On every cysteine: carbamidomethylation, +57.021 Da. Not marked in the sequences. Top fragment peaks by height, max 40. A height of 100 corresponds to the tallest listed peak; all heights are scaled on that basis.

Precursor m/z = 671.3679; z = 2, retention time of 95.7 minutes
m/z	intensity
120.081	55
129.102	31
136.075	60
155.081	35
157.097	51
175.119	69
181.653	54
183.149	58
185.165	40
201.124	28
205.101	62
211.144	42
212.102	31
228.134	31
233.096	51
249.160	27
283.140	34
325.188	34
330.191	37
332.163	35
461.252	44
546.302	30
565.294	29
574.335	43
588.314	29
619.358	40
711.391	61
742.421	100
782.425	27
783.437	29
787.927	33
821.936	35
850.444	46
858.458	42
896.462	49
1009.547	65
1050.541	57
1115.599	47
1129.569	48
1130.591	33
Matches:
  VLAEAFHIAASGR - near certain
Molecular formula: C60H96N18O17 | Theoretical neutral mass: 1340.7201 Da | Mass error: +0.9 ppm | Bonds covered: 6 of 12 | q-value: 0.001 | Species: Mycobacterium tuberculosis | Measured neutral mass: 1340.721 Da | Residues the ladder does not order: V1-L2, A3-A5, A9-G12
Peaks accounted for: 120.081 [immonium F] | 175.119 [y1] | 185.165 [a2] | 461.252 [y5] | 565.294 [y11^2] | 574.335 [y6] | 711.391 [y7] | 858.458 [y8] | 1129.569 [y11]

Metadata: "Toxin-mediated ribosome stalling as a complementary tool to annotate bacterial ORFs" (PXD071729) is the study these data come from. Species of origin: Mycobacterium tuberculosis H37Rv. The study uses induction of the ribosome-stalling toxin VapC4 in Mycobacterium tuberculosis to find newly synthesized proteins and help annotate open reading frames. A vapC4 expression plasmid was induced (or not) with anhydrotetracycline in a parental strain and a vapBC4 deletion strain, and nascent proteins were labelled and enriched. The proteins underwent trypsin digestion. MS/MS acquired on Orbitrap Eclipse.